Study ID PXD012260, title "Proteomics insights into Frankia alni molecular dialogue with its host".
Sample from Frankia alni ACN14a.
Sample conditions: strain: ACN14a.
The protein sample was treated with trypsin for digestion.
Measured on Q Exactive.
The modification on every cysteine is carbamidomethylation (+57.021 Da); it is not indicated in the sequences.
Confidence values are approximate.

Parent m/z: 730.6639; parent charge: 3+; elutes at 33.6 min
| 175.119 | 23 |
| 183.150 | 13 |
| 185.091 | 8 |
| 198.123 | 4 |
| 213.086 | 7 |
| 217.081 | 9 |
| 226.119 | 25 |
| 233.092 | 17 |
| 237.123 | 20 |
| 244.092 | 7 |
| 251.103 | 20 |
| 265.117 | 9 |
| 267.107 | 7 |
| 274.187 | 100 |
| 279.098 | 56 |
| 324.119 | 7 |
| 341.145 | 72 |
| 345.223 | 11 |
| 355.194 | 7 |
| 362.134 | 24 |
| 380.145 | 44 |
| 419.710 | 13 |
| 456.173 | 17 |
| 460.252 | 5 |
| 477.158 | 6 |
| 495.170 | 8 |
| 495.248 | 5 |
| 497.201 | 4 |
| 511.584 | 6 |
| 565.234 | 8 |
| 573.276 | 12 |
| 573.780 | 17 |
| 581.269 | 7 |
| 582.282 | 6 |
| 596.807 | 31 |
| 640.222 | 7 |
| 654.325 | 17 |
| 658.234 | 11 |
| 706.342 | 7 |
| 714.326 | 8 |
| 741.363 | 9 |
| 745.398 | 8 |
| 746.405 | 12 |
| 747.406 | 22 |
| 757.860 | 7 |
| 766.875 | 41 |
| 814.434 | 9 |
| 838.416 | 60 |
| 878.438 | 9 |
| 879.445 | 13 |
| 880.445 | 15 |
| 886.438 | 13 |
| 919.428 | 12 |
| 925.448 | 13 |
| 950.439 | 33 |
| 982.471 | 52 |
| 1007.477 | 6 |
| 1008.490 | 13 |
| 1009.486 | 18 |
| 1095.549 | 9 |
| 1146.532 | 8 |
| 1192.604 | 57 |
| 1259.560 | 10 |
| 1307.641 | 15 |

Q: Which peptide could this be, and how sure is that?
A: YDTYDPQDPIGSPSGHADVR
Match confidence: near certain, 99%

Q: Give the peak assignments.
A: 274.19 (y2) | 341.15 (internal DPQ) | 838.42 (y8) | 1192.60 (y12) | 279.10 (b2) | 982.47 (y10) | 380.15 (b3) | 766.88 (y15²⁺) | 596.81 (y12²⁺) | 226.12 (internal PQ) | 362.13 (b3-H2O) | 175.12 (y1) | 237.12 (internal TY-CO) | 251.10 (a2) | 456.17 (internal DPQD) | 1307.64 (y13) | 925.45 (y9) | 419.71 (y8²⁺) | 658.23 (b5) | 1095.55 (y11) | 741.36 (y7) | 217.08 (internal DT) | 265.12 (internal TY) | 495.17 (internal DTYD) | 565.23 (internal PSGHAD) | 185.09 (internal SP) | 640.22 (b5-H2O) | 244.09 (internal QD) | 213.09 (internal DP) | 460.25 (y4) | 198.12 (internal PQ-CO)

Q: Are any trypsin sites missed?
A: Zero missed sites.

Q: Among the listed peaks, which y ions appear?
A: y1, y2, y4, y7, y8, y9, y10, y11, y12, y13 and y15.

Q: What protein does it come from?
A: non-specific serine/threonine protein kinase (FRAAL4415, Q0RHH0), residues 609 to 628.